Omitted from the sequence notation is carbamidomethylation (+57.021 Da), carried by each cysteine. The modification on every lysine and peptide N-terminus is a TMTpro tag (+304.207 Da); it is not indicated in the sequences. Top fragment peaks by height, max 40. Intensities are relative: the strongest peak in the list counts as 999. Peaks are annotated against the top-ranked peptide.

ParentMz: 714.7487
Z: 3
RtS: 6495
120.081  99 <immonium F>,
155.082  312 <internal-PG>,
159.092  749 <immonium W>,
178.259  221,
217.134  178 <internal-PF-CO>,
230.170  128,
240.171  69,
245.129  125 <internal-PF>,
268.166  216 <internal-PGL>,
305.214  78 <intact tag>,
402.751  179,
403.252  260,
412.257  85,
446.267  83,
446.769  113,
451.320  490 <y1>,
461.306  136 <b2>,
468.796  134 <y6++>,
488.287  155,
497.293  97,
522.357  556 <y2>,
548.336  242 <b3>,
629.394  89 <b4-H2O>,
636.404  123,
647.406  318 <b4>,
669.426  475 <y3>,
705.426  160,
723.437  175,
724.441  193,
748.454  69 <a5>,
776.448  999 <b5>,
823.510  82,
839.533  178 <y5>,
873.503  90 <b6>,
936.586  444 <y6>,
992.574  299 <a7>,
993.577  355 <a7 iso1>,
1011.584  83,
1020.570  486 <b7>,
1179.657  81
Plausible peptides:
- GVSVEPFWPGLFAK	99%
PTMs: only the fixed ones
Error: +3.4 ppm
Explained intensity: 76%
Bond coverage: 11 of 13
Protein: Large ribosomal subunit protein P1 (Rplp1, P47955)
Position in protein: 36-49
Observed mass: 2141.224 Da
Residues whose order the peaks leave open: G1-V2, G10-L11

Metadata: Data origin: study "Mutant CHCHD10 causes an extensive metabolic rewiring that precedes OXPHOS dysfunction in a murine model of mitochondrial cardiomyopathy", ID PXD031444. This one is from Mus musculus. Experimental condition: material: heart. Enzymatic digestion was performed using trypsin. The mass spectrometer used was Orbitrap Fusion Lumos, with HCD as the fragmentation method.